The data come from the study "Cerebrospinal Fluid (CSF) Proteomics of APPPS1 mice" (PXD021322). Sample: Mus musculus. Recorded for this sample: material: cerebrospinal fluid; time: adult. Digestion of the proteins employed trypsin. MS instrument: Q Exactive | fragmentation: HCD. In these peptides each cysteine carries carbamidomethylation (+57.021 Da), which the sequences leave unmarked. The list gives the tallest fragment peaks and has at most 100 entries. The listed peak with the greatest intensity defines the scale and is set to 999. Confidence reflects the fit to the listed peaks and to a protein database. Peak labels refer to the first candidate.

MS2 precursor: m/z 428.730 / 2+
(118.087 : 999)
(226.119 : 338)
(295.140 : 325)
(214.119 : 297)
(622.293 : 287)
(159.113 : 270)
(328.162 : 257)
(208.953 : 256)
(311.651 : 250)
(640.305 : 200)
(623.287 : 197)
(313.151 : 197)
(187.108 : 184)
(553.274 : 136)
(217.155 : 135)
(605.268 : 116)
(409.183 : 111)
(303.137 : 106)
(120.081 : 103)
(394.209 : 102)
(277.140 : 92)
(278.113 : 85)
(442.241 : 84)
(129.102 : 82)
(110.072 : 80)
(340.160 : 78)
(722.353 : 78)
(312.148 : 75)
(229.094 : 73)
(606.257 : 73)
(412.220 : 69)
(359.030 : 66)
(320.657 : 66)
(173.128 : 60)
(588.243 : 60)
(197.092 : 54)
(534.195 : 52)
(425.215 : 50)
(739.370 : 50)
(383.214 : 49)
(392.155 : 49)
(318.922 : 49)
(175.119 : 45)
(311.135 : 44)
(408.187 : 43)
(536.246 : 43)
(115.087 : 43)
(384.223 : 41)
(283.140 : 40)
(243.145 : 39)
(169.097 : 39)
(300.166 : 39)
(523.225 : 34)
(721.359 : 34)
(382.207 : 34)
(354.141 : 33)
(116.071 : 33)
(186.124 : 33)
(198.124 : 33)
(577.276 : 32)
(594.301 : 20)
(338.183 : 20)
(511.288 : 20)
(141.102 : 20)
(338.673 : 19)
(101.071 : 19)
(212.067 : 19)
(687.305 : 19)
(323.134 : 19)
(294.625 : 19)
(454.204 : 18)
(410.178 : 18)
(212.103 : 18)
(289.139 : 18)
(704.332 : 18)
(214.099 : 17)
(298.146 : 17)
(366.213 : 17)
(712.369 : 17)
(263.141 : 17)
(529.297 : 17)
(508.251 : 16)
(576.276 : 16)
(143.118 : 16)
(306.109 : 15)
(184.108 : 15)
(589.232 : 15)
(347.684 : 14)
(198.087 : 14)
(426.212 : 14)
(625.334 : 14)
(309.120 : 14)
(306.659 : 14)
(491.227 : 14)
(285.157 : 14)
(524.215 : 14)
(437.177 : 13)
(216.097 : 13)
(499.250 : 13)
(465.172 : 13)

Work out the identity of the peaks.
  118.087 y1
  217.155 y2
  529.297 y5
  214.119 b2
  328.162 b3
  425.215 b4
  553.274 b5
  640.305 b6
  739.370 b7
  511.288 y5-18
  625.334 y6-18
  197.092 b2-17
  311.135 b3-17
  408.187 b4-17
  536.246 b5-17
  622.293 b6-18
  721.359 b7-18
  722.353 b7-17
  186.124 a2
  300.166 a3
  295.140 int PQS-18
  313.151 int PQS
  340.160 int NPQ
  412.220 int PQSV
  454.204 int NNPQ
  101.071 immonium Q

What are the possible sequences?
* VNNPQSVV [near certain, 98%]

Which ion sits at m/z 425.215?
The peak at m/z 425.215 is the ion b4, which here means the first 4 residues (VNNP), charge 1+.